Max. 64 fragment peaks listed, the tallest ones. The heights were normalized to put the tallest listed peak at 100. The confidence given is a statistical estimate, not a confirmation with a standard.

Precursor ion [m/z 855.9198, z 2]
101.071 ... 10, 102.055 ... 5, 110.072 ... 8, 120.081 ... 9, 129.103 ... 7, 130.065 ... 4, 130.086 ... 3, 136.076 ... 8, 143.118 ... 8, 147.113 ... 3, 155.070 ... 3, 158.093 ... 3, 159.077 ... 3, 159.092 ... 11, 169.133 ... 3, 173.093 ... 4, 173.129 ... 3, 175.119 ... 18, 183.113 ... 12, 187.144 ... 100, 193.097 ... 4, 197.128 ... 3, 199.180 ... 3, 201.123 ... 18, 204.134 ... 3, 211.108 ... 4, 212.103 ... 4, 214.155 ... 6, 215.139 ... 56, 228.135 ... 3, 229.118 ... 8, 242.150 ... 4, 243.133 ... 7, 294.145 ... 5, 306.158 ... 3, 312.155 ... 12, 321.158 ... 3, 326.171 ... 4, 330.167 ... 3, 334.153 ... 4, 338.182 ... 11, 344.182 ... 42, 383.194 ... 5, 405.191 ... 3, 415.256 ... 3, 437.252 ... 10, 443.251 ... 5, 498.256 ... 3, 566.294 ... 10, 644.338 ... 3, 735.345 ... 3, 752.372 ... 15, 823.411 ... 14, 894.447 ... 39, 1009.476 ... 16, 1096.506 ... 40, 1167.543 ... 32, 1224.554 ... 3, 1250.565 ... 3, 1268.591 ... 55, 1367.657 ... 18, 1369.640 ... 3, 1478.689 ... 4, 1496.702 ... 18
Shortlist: {"TIEVTASDAAWEVYR": "high, 99%"}
Modifications: none | Molecular formula: C76H115N19O26 | Calculated monoisotopic mass: 1709.8261 Da | Precursor error: -0.6 ppm | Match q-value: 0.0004
What each peak is: imm. E = 102.055; imm. Y = 136.076; y1-NH3 = 158.093; internal AS = 159.077; imm. W = 159.092; internal TA = 173.093; internal VT-CO = 173.129; y1 = 175.119; internal VT-H2O = 183.113; a2 = 187.144; b2-H2O = 197.128; internal VT = 201.123; internal EV-H2O = 211.108; b2 = 215.139; internal EV = 229.118; internal IE = 243.133; internal EVT-H2O = 312.155; y2-NH3 = 321.158; b3-H2O = 326.171; internal EVT = 330.167; y2 = 338.182; b3 = 344.182; a4 = 415.256; y3 = 437.252; b4 = 443.251; y4 = 566.294; y5-NH3 = 735.345; y5 = 752.372; y6 = 823.411; y7 = 894.447; y8 = 1009.476; y9 = 1096.506; y10 = 1167.543; y11 = 1268.591; y12 = 1367.657; y13-H2O = 1478.689; y13 = 1496.702

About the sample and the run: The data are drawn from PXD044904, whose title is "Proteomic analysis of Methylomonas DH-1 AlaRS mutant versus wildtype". The sample was sourced from Methylomonas sp. Digest: trypsin. Fragment spectra were generated by HCD and measured on Q Exactive Plus.